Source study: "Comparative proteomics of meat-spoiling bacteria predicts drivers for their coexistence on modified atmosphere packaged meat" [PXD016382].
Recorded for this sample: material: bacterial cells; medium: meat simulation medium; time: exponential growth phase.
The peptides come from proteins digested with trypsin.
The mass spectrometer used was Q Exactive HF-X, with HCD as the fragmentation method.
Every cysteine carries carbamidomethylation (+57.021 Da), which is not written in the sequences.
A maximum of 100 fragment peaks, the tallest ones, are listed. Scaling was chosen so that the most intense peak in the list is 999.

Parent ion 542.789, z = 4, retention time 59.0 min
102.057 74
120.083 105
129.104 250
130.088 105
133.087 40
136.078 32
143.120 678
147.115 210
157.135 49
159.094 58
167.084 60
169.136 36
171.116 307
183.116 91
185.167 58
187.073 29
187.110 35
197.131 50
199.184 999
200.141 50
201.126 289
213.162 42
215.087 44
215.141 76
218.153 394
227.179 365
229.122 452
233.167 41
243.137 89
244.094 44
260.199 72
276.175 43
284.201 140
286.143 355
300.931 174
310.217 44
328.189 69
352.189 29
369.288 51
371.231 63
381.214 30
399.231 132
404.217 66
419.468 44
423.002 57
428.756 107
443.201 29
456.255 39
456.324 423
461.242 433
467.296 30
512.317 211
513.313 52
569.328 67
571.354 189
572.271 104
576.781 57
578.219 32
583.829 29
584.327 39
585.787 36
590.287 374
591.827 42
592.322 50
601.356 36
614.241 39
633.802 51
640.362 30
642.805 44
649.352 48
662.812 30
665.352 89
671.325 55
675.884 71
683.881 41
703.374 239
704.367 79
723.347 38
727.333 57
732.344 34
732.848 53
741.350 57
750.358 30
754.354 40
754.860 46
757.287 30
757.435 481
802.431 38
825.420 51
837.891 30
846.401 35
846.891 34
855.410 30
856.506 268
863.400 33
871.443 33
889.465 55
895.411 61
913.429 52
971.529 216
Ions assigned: -
Leading candidate: unidentified
Observed mass: 2167.127 Da